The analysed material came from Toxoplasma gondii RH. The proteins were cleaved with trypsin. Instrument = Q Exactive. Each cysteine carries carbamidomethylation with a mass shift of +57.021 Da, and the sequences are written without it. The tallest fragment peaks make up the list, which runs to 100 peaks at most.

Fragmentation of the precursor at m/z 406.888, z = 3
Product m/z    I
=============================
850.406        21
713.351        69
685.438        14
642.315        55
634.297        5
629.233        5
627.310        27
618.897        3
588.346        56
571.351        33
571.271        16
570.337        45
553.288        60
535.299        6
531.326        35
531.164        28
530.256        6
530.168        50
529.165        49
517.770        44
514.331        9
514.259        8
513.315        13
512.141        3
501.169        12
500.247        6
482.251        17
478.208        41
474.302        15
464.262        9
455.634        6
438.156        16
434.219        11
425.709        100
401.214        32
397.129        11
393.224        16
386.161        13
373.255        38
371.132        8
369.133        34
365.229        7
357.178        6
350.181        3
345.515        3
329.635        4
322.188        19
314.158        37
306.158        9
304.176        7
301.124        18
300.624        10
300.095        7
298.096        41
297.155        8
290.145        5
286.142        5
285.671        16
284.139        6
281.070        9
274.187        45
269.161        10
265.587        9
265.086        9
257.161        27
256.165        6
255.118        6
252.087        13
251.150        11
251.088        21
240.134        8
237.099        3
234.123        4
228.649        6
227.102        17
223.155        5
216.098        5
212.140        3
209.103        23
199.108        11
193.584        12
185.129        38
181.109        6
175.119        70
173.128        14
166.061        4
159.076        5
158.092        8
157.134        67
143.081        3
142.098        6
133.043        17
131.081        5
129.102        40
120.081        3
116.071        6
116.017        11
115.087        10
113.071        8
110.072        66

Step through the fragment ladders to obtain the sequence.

The neutral mass of the precursor (m/z 406.888, 3+) is 1217.642 Da.

In the y series, reading runs from the C-terminus and begins at water plus a proton (19.018):
y1 175.119: +156.101 = R
y2 306.158: +131.039 = M
y3 434.219: +128.061 = Q
y4 571.271: +137.052 = H
y5 642.315: +71.044 = A
y6 713.351: +71.036 = A
y7 850.406: +137.055 = H
Beyond the last y ion, up to the whole peptide (MH+): 368.24 = a gap of unknown composition

b series, reading in from the N-terminus, initial value a proton (1.007):
b2 185.129: +184.122 = a gap (could be A + L/I, in either order)
b3 256.165: +71.036 = A

Joining the ladders at b 256.165 and y 850.406: 113.09 = L/I

What the steps support is [gap 184.122]ALHAAHQMR; they leave the rest open. Leu and Ile weigh the same, so both are written L.

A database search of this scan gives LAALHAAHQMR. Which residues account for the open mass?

184.122: LA, 184.121 by calculation
Its calculated mass is 1217.645 Da, and the precursor gives 1217.642.

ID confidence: secure, 99%
Fragment ions: 110.072 is Imm-H | 157.134 is a_2 | 158.092 is y_1-NH3 | 175.119 is y_1 | 185.129 is b_2 | 256.165 is b_3 | 286.142 is y_4++ | 306.158 is y_2 | 322.188 is int. ALH | 345.515 is y_9+++ | 357.178 is y_6++ | 393.224 is b_8++ | 401.214 is parent-NH3+++ | 425.709 is y_7++ | 434.219 is y_3 | 482.251 is y_8++ | 514.259 is b_10-NH3++ | 517.770 is y_9++ | 553.288 is y_10++ | 571.271 is y_4 | 642.315 is y_5 | 713.351 is y_6 | 850.406 is y_7
Probably mixed in: CHACVGGTVVR/3 at m/z 405.86, with 274.187 is y_2 | 298.096 is b_2 | 369.133 is b_3 | 373.255 is y_3 | 474.302 is y_4 | 529.165 is b_4 | 531.326 is y_5 | 588.346 is y_6